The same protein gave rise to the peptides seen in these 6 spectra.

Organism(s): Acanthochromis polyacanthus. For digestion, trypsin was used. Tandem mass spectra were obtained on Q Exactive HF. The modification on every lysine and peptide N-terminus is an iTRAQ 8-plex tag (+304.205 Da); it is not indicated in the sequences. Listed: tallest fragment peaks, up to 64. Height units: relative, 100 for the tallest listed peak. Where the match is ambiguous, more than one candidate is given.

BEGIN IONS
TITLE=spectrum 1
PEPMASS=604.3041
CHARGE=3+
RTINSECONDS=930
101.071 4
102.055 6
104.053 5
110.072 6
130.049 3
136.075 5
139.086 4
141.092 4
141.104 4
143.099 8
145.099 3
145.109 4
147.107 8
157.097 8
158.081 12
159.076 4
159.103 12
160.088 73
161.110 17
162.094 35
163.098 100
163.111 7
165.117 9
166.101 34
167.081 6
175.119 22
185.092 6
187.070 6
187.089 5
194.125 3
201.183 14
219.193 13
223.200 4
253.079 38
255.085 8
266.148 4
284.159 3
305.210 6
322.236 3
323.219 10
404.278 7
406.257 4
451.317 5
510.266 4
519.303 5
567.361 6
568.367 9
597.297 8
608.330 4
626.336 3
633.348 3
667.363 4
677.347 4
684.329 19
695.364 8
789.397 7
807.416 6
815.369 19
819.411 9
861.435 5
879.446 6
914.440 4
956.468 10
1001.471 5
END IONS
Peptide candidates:
1. TYGSPSVMSSTAYR: 99%
Peaks accounted for: y1 at 175.12 | y4 at 510.27 | y5 at 597.30 | y6 at 684.33 | y7 at 815.37 | y8 at 914.44 | y9 at 1001.47 | b1 at 406.26 | b3 at 626.34 | b3-18 at 608.33 | b4-18 at 695.36 | b6-18 at 879.45 | imm. M at 104.05 | imm. Y at 136.08 | cleaved tag at 305.21

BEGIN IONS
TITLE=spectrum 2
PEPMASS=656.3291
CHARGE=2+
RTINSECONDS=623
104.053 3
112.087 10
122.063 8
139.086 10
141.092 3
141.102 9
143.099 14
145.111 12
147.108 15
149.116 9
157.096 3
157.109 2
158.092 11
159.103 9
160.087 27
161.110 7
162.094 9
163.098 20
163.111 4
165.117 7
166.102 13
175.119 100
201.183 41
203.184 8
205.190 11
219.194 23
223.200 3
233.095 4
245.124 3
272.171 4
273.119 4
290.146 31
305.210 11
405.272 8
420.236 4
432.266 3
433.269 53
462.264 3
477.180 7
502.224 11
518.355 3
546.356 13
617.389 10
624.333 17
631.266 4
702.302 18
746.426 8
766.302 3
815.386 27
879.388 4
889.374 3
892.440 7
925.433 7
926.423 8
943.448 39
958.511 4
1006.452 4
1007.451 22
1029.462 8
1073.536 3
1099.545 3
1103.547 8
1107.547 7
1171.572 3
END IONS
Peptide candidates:
1. QIAEM(+15.99)EDR: 99%
Peaks accounted for: y1 at 175.12 | y2 at 290.15 | y6 at 766.30 | y7 at 879.39 | b1 at 433.27 | b2 at 546.36 | b3 at 617.39 | b4 at 746.43 | y1-18 at 157.11 | y1-17 at 158.09 | y2-17 at 273.12 | y4-64 at 502.22 | y5-64 at 631.27 | y6-64 at 702.30 | y7-64 at 815.39 | b6-64 at 958.51 | b7-64 at 1073.54 | a1 at 405.27 | a2 at 518.36 | prec-64^2 at 624.33 | imm. M at 104.05 | imm. R-17 at 112.09 | cleaved tag at 305.21

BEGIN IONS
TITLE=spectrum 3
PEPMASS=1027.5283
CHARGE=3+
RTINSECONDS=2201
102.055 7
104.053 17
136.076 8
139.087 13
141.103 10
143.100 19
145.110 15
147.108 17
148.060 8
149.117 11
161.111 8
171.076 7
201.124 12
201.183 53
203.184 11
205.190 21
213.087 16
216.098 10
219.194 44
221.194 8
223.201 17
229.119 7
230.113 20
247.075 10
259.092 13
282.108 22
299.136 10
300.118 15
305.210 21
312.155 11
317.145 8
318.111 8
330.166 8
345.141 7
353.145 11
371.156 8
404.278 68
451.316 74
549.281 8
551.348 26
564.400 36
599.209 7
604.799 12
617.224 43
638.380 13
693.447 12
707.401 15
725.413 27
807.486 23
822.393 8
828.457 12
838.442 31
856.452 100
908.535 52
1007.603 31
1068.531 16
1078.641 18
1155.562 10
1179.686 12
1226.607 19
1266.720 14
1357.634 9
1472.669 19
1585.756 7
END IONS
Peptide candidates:
1. VFSSMPDSAMDLTQSTAVTNELK: 99%
Peaks accounted for: y1 at 451.32 | y2 at 564.40 | y3 at 693.45 | y4 at 807.49 | y5 at 908.54 | y6 at 1007.60 | y7 at 1078.64 | y8 at 1179.69 | y9 at 1266.72 | b1 at 404.28 | b2 at 551.35 | b3 at 638.38 | b4 at 725.41 | b5 at 856.45 | b7 at 1068.53 | b8 at 1155.56 | b9 at 1226.61 | b10 at 1357.63 | b11 at 1472.67 | b12 at 1585.76 | b4-18 at 707.40 | b5-18 at 838.44 | a5 at 828.46 | internal VT at 201.12 | internal PD at 213.09 | internal QS at 216.10 | internal DL at 229.12 | internal TQ at 230.11 | internal MD at 247.08 | internal PDS-18 at 282.11 | internal TQS-18 at 299.14 | internal PDS at 300.12 | internal DLT-18 at 312.16 | internal TQS at 317.15 | internal AMD at 318.11 | internal DLT at 330.17 | internal TNE at 345.14 | internal PDSA at 371.16 | internal PDSAMD at 617.22 | imm. E at 102.06 | imm. M at 104.05 | cleaved tag at 305.21

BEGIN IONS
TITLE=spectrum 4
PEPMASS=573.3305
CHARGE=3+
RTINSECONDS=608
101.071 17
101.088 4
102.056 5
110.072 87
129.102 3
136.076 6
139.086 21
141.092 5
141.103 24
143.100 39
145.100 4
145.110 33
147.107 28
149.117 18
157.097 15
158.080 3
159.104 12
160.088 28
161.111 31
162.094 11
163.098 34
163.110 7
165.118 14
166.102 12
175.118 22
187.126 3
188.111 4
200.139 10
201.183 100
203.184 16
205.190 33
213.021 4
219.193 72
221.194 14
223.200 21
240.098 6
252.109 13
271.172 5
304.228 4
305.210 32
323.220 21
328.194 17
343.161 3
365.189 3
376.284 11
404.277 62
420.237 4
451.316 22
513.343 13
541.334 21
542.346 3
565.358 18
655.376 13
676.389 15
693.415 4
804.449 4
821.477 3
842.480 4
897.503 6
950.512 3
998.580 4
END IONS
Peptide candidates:
1. VHNLEQQNK: 99%
Peaks accounted for: y1 at 451.32 | y2 at 565.36 | y3 at 693.42 | y4 at 821.48 | y5 at 950.51 | b1 at 404.28 | b2 at 541.33 | b2^2 at 271.17 | b3 at 655.38 | b3^2 at 328.19 | b5 at 897.50 | y3-17 at 676.39 | y4-17 at 804.45 | a1 at 376.28 | a2 at 513.34 | internal HNL at 365.19 | imm. Q at 101.07 | imm. E at 102.06 | imm. H at 110.07 | cleaved tag at 305.21

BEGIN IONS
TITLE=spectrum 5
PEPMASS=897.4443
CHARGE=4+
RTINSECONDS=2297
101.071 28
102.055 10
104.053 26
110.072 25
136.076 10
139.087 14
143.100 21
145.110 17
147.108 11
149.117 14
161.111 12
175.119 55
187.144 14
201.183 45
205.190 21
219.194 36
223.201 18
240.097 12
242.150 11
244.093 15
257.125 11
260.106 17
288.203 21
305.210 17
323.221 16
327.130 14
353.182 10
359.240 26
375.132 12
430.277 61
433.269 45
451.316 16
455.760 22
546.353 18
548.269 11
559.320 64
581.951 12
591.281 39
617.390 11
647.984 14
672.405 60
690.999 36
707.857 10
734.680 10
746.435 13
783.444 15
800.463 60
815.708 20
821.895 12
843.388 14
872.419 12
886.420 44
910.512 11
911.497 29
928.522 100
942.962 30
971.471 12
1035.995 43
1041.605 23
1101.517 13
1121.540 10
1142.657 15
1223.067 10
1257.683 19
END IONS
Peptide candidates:
1. QIAEMEDRHNNEIGEMQDTIQQLEAALR: 99%
Peaks accounted for: y1 at 175.12 | y2 at 288.20 | y3 at 359.24 | y4 at 430.28 | y5 at 559.32 | y6 at 672.41 | y7 at 800.46 | y8 at 928.52 | y9 at 1041.61 | y10 at 1142.66 | y11 at 1257.68 | b1 at 433.27 | b2 at 546.35 | b3 at 617.39 | b4 at 746.44 | b7 at 1121.54 | b9^2 at 707.86 | b11^2 at 821.90 | b11^3 at 548.27 | b12^2 at 886.42 | b12^3 at 591.28 | b13^2 at 942.96 | b14^2 at 971.47 | b14^3 at 647.98 | b15^2 at 1036.00 | b15^3 at 691.00 | b16^2 at 1101.52 | b16^3 at 734.68 | b18^2 at 1223.07 | b18^3 at 815.71 | y8-18 at 910.51 | y8-17 at 911.50 | y8-18^2 at 455.76 | internal IQ at 242.15 | internal NE at 244.09 | internal QQ at 257.13 | internal MQ at 260.11 | internal MQD at 375.13 | imm. Q at 101.07 | imm. E at 102.06 | imm. M at 104.05 | imm. H at 110.07 | cleaved tag at 305.21

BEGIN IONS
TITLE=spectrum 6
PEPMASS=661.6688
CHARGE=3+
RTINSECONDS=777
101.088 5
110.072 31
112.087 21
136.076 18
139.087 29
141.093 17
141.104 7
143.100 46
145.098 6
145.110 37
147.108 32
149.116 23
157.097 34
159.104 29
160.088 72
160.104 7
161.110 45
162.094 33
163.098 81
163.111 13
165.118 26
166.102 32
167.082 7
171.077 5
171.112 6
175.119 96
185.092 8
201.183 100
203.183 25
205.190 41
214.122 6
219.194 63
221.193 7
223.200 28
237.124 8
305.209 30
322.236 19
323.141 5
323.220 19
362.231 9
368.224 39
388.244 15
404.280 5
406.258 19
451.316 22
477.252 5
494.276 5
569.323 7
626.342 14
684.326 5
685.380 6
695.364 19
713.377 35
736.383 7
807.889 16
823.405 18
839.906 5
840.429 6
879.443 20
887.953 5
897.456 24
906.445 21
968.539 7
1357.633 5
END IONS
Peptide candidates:
1. TYGSPSVM(+15.99)SSTAYRR: 99%
Peaks accounted for: y1 at 175.12 | y3 at 494.28 | y7 at 840.43 | y12 at 1357.63 | b1 at 406.26 | b2 at 569.32 | b3 at 626.34 | b4 at 713.38 | b6 at 897.46 | y3-17 at 477.25 | y6-17 at 736.38 | y7-17 at 823.41 | b4-18 at 695.36 | b6-18 at 879.44 | a4 at 685.38 | imm. R-17 at 112.09 | imm. Y at 136.08 | cleaved tag at 305.21

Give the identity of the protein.
Neuronal intermediate filament family member 1 (A0A3Q1FXX1).

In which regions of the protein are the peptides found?
TYGSPSVMSSTAYR (47-60), TYGSPSVMSSTAYRR (47-61), VFSSMPDSAMDLTQSTAVTNELK (68-90), VHNLEQQNK (114-122), QIAEMEDR (338-345), QIAEMEDRHNNEIGEMQDTIQQLEAALR (338-365).

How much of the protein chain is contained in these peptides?
In residues: 75 of 524, or 14%.